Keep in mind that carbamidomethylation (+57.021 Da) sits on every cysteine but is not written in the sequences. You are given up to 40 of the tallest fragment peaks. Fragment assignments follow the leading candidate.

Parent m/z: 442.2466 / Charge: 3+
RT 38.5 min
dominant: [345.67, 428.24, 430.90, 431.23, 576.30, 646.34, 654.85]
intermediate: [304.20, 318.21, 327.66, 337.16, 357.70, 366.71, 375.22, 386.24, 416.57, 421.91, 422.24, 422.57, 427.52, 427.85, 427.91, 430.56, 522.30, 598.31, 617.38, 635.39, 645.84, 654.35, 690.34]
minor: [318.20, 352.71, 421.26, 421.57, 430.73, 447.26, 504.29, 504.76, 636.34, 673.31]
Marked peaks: 318.21 (y2 +K[Carbamyl]K); 447.26 (y3 +E); 576.30 (y4 +E); 690.34 (y5 +N); 345.67 (y5++); 421.26 (b4); 522.30 (b5 +T); 635.39 (b6 +L); 318.20 (b6++); 375.22 (b7++ +N); 673.31 (y5-NH3); 337.16 (y5-NH3++); 504.29 (b5-H2O); 617.38 (b6-H2O); 366.71 (b7-NH3++); 430.73 (b8-H2O++); 431.23 (b8-NH3++)
Best candidate: IAHVTLNEEK[Carbamyl]K (prob. 85%); alternatively IAHVTLNEEKK[Carbamyl] (prob. 5%)
The peaks do not settle the modification site.
Modified residues: carbamylation on K10; Chemical formula: C57H97N17O19; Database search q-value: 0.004; Protein match: Meprin A subunit alpha (Mep1a, P28825); Protein's organism: Mus musculus; Measured neutral mass: 1323.718 Da; Residues whose order the peaks leave open: I1-V4, K10-K11

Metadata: Origin (species): Mus musculus. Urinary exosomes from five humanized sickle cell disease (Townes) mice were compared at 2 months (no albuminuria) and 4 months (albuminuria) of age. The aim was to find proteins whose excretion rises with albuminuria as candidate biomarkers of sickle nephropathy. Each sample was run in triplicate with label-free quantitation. Protein cleavage by trypsin. The fragmentation method was CID, and the measurements were made on LTQ Orbitrap.